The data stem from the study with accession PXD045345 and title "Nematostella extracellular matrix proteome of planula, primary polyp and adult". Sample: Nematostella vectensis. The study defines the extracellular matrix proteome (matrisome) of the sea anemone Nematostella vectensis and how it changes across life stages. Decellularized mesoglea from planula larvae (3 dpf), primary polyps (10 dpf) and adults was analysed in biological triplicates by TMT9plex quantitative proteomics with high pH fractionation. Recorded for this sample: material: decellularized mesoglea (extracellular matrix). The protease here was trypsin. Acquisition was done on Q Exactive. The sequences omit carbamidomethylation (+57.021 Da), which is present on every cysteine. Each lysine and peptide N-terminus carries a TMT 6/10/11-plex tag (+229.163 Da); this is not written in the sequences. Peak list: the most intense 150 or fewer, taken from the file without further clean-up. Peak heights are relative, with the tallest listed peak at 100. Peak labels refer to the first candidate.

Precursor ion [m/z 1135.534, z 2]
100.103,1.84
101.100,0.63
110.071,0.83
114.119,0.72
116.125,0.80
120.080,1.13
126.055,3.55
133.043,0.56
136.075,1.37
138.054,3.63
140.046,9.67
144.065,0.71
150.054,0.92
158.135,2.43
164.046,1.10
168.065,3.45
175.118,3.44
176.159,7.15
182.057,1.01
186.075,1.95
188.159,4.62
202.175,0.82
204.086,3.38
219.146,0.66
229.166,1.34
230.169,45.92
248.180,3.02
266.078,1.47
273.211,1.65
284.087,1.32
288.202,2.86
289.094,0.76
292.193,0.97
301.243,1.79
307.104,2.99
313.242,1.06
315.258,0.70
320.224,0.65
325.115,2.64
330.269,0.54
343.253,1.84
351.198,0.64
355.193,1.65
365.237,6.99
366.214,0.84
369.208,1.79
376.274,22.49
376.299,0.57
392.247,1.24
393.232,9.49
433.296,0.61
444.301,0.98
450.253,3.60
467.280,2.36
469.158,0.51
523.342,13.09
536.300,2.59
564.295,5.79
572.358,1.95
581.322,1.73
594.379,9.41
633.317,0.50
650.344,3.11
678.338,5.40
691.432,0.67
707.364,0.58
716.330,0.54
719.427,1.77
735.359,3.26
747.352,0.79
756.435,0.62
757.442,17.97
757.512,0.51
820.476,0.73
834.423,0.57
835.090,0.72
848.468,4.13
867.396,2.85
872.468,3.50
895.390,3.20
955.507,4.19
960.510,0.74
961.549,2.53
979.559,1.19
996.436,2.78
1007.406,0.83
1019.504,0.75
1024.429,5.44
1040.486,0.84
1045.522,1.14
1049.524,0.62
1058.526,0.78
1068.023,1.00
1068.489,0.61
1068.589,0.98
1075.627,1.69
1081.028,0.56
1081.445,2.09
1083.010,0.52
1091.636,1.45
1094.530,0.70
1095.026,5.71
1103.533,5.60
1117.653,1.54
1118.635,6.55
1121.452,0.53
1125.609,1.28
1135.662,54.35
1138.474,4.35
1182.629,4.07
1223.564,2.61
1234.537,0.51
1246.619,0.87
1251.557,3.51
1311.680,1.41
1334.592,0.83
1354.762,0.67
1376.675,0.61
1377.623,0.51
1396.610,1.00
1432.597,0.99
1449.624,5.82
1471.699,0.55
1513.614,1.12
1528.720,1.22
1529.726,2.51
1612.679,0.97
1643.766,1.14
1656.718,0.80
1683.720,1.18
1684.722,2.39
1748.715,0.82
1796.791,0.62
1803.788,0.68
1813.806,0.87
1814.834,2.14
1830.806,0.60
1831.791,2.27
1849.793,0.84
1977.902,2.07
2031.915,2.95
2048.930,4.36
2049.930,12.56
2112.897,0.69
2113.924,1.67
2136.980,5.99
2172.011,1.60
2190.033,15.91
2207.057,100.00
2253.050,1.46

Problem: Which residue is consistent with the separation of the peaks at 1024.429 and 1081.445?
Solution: Gap of 57.016 observed, consistent with residue mass 57.021 for glycine (G).

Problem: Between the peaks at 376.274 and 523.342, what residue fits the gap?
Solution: Between the peaks lies a gap of 147.068, matching phenylalanine (F), for which the residue mass is 147.068.

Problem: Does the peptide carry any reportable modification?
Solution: Yes (oxidation on M11).

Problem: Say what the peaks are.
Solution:
- y1 +K, 376.274
- y2 +F, 523.342
- y3 +A, 594.379
- y4 +Y, 757.442
- y5 +D, 872.468
- y6 +M(+15.99), 1019.504
- y9 +GGL, 1246.619
- b1 +Y, 393.232
- b2 +G, 450.253
- b3 +N, 564.295
- b4 +N, 678.338
- b5 +G, 735.359
- b6 +C, 895.390
- b7 +E, 1024.429
- b8 +G, 1081.445
- b9 +G, 1138.474
- b10 +L, 1251.557
- b12 +M(+15.99)D, 1513.614
- y6-64, 955.507
- y7-64, 1068.589
- y8-64, 1125.609
- y9-64, 1182.629
- y10-64, 1311.680
- y11-64, 1471.699
- y12-64, 1528.720
- y14-17, 1803.788
- b7-17, 1007.406
- b9-17, 1121.452
- b10-17, 1234.537
- b11-64, 1334.592
- b12-64, 1449.624
- b13-64, 1612.679
- b14-64, 1683.720
- a1, 365.237
- a3, 536.300
- a4, 650.344
- a5, 707.364
- a6, 867.396
- a7, 996.436
- a10, 1223.564
- precursor-64^2, 1103.533
- immonium F, 120.080
- immonium C(cam), 133.043
- immonium Y, 136.075
- cleaved tag, 230.169

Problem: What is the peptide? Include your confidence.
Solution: YGNNGCEGGLM(+15.99)DYAFK, 99%

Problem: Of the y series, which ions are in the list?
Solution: y1, y2, y3, y4, y5, y6 and y9.